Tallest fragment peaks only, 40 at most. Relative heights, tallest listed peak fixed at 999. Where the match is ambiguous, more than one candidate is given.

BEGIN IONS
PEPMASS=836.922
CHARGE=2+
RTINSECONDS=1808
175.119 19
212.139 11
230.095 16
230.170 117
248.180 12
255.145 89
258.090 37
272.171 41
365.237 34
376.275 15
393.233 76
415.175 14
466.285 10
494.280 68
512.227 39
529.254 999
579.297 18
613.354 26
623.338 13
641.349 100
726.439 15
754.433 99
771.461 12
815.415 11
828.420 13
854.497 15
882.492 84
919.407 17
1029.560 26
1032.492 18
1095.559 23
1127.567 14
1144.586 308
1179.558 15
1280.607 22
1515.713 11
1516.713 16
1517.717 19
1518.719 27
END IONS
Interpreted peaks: 175.119 = y1, 272.171 = y2, 529.254 = y4, 919.407 = y7, 1032.492 = y8, 1179.558 = y9, 1280.607 = y10, 393.233 = b1, 494.280 = b2, 641.349 = b3, 754.433 = b4, 882.492 = b5, 1029.560 = b6, 1144.586 = b7, 255.145 = y2-NH3, 415.175 = y3-NH3, 512.227 = y4-NH3, 623.338 = b3-H2O, 1127.567 = b7-NH3, 365.237 = a1, 466.285 = a2, 613.354 = a3, 726.439 = a4, 854.497 = a5, 230.095 = PC[Carbamidomethyl]-CO internal, 258.090 = PC[Carbamidomethyl] internal, 230.170 = intact tag
Rank 1: [TMT6plex]-YTFLQFDPC[Carbamidomethyl]PR
Est. probability: 99%
Mods: a TMT 6/10/11-plex tag on the N-terminus and carbamidomethylation on C9
Formula: C75[13C]4H114N17[15N]O20S
Theoretical neutral mass: 1671.8282 Da
Explained intensity: 93%
Bonds covered: 9 of 10
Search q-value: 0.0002
Source protein: Serine/threonine-protein phosphatase (CTHT_0034640, G0S6E6)
Residues: 304-314
Taxon: Chaetomium thermophilum
Neutral mass: 1671.829 Da

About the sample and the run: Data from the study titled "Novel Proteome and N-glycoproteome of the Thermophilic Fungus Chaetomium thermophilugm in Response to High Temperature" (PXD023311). Organism of origin: Thermochaetoides thermophila. Sample conditions: strain: CGMCC 3.17990; material: mycelium; medium: CCM medium; time: 3 days growth; temperature: 30, 50 and 55 °C mixed in one TMT set; fraction: 3. Proteins were proteolysed with trypsin. Mass spectrometer: Q Exactive Plus. Fragmentation method: HCD.